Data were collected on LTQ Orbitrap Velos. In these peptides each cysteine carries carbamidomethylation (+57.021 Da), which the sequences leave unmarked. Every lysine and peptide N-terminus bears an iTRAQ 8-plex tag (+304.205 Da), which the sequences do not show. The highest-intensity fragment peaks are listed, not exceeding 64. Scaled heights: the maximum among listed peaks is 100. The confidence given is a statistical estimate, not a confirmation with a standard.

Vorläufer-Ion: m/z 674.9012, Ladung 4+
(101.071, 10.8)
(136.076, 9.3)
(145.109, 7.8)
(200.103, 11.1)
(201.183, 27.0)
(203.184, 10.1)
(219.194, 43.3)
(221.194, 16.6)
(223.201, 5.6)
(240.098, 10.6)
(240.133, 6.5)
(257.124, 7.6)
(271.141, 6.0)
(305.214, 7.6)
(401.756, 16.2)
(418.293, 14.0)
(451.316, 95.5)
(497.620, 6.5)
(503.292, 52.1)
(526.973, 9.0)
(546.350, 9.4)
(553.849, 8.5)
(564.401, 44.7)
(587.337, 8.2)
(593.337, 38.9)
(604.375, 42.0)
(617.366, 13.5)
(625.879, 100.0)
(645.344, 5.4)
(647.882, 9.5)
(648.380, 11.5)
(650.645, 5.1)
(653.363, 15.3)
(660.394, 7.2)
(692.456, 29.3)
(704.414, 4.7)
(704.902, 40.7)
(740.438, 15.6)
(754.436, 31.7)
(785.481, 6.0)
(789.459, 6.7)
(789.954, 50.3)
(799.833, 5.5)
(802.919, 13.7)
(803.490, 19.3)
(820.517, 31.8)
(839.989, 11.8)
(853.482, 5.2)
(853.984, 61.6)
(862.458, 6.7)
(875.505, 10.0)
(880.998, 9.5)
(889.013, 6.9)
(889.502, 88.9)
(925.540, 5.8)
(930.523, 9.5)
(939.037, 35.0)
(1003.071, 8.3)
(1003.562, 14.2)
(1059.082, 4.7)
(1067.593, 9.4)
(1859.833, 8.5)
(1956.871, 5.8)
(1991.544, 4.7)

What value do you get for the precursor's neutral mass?
2695.576 Da, the result of (m/z minus 1.00728) times 4.

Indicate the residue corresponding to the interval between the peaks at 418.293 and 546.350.
The gap comes to 128.057. The residue that fits is glutamine (Q), residue mass 128.059.

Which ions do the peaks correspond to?
451.316 (y1); 564.401 (y2); 692.456 (y3); 820.517 (y4); 418.293 (b1); 546.350 (b2); 660.394 (b3); 862.458 (b5); 647.882 (b6++); 704.902 (b7++); 754.436 (b8++); 789.954 (b9++); 853.984 (b10++); 889.502 (b11++); 939.037 (b12++); 1003.071 (b13++); 803.490 (y4-NH3); 930.523 (b12-NH3++); 200.103 (internal AQ); 257.124 (internal QQ); 271.141 (internal AQA); 101.071 (imm. Q); 305.214 (tag ion); 648.380 (b6++ M+1); 1003.562 (b13++ M+1)

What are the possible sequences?
LQNSDKNVAQAVQQLK - 0.99

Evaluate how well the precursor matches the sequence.
Calculated m/z: 674.9010; error: +0.3 ppm.